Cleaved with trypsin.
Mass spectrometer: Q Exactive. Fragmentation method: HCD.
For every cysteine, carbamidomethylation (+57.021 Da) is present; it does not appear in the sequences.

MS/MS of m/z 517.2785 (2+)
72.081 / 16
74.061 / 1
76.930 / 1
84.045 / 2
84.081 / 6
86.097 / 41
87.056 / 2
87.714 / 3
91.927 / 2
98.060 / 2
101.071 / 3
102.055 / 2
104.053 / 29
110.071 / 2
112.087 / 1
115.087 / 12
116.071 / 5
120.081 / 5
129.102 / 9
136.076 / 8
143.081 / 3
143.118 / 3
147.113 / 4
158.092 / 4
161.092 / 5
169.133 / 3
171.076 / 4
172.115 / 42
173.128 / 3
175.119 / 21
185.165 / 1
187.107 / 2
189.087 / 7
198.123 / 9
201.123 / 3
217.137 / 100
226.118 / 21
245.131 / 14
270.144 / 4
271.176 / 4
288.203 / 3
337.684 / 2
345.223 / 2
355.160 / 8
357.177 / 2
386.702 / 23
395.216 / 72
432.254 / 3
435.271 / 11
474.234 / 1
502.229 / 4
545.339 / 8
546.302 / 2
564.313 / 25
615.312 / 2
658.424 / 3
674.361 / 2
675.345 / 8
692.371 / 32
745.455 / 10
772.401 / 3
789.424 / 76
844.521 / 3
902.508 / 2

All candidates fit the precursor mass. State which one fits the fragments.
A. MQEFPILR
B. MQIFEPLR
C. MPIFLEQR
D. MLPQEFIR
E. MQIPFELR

Choose D, MLPQEFIR.

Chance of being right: 0.99
Ion assignments:
217.137  a2
789.424  y6
395.216  y6^2+
86.097  L/I immonium
692.371  y5
104.053  M immonium
564.313  y4
386.702  y6-NH3^2+
175.119  y1
226.118  int PQ
245.131  b2
435.271  y3
198.123  int PQ-CO
675.345  y5-NH3
355.160  int PQE
120.081  F immonium
502.229  int PQEF
158.092  y1-NH3
271.176  y2-NH3
288.203  y2
772.401  y6-NH3
101.071  Q immonium
84.045  E-H2O immonium
674.361  y5-H2O
546.302  y4-H2O
102.055  E immonium
902.508  y7
615.312  int PQEFI
337.684  y5-H2O^2+
112.087  R-NH3 immonium